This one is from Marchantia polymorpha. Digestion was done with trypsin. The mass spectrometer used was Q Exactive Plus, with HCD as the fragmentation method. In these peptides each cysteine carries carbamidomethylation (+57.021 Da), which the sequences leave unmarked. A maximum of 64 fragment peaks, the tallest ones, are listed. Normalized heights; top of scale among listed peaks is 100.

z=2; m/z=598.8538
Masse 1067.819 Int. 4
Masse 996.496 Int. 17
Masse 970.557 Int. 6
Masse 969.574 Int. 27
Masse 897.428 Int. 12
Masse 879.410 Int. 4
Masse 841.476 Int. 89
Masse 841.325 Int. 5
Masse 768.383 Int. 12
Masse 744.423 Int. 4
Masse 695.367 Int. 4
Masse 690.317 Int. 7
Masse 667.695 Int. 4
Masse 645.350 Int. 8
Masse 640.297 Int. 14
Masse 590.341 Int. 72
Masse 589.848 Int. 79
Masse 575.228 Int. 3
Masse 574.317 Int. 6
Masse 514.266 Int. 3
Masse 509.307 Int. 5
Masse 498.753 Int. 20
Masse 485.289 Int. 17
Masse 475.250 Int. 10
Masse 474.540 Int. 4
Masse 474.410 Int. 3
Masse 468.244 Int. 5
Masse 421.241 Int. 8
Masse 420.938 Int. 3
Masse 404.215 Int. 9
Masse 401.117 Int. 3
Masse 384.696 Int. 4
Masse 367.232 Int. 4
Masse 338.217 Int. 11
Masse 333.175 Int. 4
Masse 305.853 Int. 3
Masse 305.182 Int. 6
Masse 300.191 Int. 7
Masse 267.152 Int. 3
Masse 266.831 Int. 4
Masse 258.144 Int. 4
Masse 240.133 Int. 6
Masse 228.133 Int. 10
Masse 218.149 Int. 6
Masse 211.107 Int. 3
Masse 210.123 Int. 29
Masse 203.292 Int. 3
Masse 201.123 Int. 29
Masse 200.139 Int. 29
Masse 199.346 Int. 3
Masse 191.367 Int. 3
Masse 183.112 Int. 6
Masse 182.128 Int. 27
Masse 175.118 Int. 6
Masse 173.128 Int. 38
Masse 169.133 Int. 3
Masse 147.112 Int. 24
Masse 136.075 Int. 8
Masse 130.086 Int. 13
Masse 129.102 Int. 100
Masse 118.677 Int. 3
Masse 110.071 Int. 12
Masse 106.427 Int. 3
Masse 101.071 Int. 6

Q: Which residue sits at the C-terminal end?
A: K, that is, lysine.

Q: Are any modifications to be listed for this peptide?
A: The answer is no.

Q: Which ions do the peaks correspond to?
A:
mz,ion
101.071,a1
129.102,y1-H2O
130.086,y1-NH3
147.112,y1
200.139,a2
210.123,b2-H2O
211.107,b2-NH3
228.133,b2
258.144,y2-H2O
333.175,y3
338.217,b3-H2O
367.232,PVAV internal
404.215,y4
421.241,y9^2
475.250,y5
485.289,y10^2
509.307,PVAVAA internal
574.317,y6
589.848,parent-H2O^2
590.341,parent-NH3^2
645.350,y7
744.423,y8
841.476,y9
969.574,y10

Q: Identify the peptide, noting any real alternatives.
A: QVKPVAVAAGEK
Conf.: 0.99

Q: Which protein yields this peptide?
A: Uncharacterized protein (Mp_3g18960, A0AAF6B2D4), residues 171 to 182 (shared; other genes: 1).

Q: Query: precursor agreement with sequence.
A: Error +0.5 ppm vs. calculated m/z 598.8535.

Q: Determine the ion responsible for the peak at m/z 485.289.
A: The ion at m/z 485.289 is y10^2, corresponding to the last 10 residues (KPVAVAAGEK), charge 2+.

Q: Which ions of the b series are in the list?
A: b2.